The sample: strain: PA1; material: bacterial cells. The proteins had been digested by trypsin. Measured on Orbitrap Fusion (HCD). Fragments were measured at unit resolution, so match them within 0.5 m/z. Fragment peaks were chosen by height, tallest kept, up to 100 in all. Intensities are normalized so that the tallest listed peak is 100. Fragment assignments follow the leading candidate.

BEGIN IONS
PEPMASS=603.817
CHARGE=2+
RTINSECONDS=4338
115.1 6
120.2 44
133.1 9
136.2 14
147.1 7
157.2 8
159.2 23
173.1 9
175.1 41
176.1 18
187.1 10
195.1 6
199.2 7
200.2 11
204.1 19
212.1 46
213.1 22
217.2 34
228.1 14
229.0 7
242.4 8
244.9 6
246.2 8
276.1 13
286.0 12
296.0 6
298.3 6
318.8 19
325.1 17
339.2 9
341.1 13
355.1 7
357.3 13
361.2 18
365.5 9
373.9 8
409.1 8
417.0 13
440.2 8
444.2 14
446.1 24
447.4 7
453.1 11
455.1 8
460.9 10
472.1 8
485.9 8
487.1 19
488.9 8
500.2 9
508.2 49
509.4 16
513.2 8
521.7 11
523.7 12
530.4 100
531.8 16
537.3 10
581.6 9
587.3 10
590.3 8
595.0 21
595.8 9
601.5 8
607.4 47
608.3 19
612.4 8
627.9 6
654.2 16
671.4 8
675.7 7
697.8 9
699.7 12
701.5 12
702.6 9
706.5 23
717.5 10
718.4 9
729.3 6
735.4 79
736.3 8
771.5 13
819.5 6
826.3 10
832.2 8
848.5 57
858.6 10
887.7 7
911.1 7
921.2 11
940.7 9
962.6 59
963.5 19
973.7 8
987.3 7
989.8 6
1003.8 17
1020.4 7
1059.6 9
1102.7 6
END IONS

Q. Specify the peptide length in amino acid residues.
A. A total of 10 residues.

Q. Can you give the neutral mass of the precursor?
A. 1205.619 Da, found by subtracting 1.00728 from the m/z and multiplying the difference by 2.

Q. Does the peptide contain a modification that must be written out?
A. No modifications to list.

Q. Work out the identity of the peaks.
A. 175.1: y1 +R | 361.2: y3 +AD | 508.2: y4 +F | 607.4: y5 +V | 735.4: y6 +Q | 848.5: y7 +L | 962.6: y8 +N | 1059.6: y9 +P | 530.4: y9 2+ | 157.2: y1-H2O | 590.3: y5-NH3 | 217.2: a2 | 444.2: a4 | 671.4: a6 | 595.0: parent-H2O 2+ | 509.4: y4 isotope | 608.3: y5 isotope | 736.3: y6 isotope | 963.5: y8 isotope

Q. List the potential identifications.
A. FPNLQVFADR
Estimated confidence: 0.99

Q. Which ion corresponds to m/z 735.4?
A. m/z 735.4 is y6: the last 6 residues (QVFADR), charge 1+.